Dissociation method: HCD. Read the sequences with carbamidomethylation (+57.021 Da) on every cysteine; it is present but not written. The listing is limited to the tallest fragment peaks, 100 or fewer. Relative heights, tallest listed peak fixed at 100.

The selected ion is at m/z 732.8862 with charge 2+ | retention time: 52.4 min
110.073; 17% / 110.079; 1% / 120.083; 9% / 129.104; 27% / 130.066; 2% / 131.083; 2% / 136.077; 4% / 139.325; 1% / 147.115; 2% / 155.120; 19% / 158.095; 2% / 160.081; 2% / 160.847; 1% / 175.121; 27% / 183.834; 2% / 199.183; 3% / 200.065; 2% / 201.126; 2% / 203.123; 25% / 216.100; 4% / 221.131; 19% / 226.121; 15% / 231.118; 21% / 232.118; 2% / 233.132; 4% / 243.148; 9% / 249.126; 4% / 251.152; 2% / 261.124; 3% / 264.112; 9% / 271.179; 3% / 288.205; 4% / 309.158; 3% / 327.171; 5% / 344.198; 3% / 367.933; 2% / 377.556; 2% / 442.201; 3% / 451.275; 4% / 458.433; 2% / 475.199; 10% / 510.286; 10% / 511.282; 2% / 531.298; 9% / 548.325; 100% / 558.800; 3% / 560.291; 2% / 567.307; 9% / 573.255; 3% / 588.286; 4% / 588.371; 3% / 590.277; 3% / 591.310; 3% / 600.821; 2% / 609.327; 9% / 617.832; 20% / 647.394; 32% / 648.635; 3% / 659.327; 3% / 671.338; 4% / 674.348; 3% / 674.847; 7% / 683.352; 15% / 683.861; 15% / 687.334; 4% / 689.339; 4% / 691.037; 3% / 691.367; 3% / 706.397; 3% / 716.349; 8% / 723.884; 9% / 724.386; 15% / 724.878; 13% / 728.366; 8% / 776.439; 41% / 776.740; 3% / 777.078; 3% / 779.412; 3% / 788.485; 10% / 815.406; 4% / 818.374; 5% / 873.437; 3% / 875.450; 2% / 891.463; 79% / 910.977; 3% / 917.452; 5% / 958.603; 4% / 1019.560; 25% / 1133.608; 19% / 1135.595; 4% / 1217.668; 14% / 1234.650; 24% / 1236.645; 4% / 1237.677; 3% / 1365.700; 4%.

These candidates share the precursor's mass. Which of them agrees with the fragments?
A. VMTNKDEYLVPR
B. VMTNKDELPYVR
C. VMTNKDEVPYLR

C, namely VMTNKDEVPYLR. A count of matched b and y ions gives 15 for A, 15 for B and 19 for C.

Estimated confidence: near certain
Ions assigned: 136.077 = immonium Y; 158.095 = y(1)-NH3; 175.121 = y(1); 203.123 = a(2); 216.100 = internal TN; 231.118 = b(2); 233.132 = internal PY-CO; 243.148 = internal NK; 261.124 = internal PY; 271.179 = y(2)-NH3; 288.205 = y(2); 344.198 = internal TNK; 451.275 = y(3); 510.286 = y(8)++; 531.298 = y(4)-NH3; 548.325 = y(4); 567.307 = y(9)++; 617.832 = y(10)++; 647.394 = y(5); 674.348 = y(11)-H2O++; 683.352 = y(11)++; 689.339 = b(6); 723.884 = precursor-H2O++; 724.386 = precursor-H2O++ 13C; 776.439 = y(6); 818.374 = b(7); 891.463 = y(7); 917.452 = b(8); 1019.560 = y(8); 1133.608 = y(9); 1234.650 = y(10); 1365.700 = y(11)